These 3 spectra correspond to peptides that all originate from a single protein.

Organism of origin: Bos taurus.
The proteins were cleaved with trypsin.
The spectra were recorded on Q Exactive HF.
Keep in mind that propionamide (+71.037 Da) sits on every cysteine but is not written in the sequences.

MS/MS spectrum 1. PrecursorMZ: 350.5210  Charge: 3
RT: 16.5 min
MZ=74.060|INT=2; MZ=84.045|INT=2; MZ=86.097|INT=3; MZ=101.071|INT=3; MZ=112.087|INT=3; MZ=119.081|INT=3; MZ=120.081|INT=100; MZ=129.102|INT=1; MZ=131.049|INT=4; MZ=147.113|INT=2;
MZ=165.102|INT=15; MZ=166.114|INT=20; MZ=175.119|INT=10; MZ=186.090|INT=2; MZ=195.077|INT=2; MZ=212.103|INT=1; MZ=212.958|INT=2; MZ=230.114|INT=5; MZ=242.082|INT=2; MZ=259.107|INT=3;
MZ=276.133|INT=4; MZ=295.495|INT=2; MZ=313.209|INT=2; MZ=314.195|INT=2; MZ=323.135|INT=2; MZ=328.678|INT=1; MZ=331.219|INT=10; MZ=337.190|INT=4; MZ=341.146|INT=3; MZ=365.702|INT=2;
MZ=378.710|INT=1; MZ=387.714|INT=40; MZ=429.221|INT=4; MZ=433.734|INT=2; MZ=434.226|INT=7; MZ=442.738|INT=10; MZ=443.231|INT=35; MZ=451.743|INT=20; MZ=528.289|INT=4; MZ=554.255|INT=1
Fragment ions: 74.060 imm. T, 84.045 imm. Q-NH3, 101.071 imm. Q, 112.087 imm. R-NH3, 120.081 imm. F, 166.114 y_2^2, 175.119 y_1, 212.103 int QT-H2O, 230.114 int QT, 259.107 b_2-NH3, 276.133 b_2, 313.209 y_2-H2O, 314.195 y_2-NH3, 328.678 y_5-NH3^2, 331.219 y_2, 337.190 y_5^2, 378.710 y_6-H2O^2, 387.714 y_6^2, 429.221 y_3-NH3, 442.738 y_7-H2O^2, 443.231 y_7-NH3^2, 451.743 y_7^2, 528.289 y_4-NH3
Peptide call: FQTQVDRR
Match confidence: very high, 99%

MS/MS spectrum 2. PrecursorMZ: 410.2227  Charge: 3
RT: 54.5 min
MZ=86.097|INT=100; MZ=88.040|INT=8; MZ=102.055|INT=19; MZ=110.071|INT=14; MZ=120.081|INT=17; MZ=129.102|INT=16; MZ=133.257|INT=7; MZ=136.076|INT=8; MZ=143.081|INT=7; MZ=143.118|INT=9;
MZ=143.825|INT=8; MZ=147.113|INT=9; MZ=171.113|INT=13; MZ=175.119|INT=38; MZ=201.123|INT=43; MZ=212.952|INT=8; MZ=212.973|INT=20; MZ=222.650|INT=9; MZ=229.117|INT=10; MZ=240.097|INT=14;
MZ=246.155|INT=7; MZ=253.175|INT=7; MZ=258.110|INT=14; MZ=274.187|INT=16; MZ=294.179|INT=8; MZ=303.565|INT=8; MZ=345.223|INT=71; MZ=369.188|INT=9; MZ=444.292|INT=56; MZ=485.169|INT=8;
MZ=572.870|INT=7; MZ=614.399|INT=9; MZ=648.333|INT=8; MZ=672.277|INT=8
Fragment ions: 86.097 imm. L/I, 88.040 a_1, 102.055 imm. E, 143.118 int GL-CO, 171.113 int GL, 175.119 y_1, 201.123 a_2, 222.650 y_4^2, 229.117 b_2, 240.097 int EQ-H2O, 258.110 int EQ, 274.187 y_2, 345.223 y_3, 444.292 y_4, 614.399 y_6, 672.277 b_6
Peptide call: DLEQEGLVAVR
Match confidence: very high, 99%

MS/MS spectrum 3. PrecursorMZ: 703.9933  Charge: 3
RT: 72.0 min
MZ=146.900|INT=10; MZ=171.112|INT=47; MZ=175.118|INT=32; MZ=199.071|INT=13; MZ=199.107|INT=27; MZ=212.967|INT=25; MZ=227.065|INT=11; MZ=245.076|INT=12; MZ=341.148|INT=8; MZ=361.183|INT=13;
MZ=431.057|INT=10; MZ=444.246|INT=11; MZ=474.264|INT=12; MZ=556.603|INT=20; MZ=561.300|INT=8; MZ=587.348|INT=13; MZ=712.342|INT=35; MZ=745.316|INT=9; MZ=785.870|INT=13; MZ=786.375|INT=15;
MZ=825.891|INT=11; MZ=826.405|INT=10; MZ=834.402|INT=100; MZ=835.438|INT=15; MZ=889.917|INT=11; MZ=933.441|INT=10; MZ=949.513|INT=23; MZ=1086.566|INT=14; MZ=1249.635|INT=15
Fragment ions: 171.112 int PT-CO, 175.118 y_1, 199.107 int PT, 227.065 b_2-H2O, 245.076 b_2, 361.183 y_3, 474.264 y_4, 587.348 y_5, 712.342 y_11^2, 785.870 y_12^2, 786.375 y_12^2 13C, 825.891 y_13-NH3^2, 834.402 y_13^2, 933.441 y_15^2, 949.513 y_8, 1086.566 y_9, 1249.635 y_10
Peptide call: EDPTPFCYHNTFLLADR
Match confidence: very high, 99%

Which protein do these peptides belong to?
Secernin-2 (SCRN2, F1N3R0).

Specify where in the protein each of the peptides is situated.
EDPTPFCYHNTFLLADR (150-166), FQTQVDRR (348-355), DLEQEGLVAVR (380-390).

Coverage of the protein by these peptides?
The peptides include 36 of the 420 residues of the protein (9%).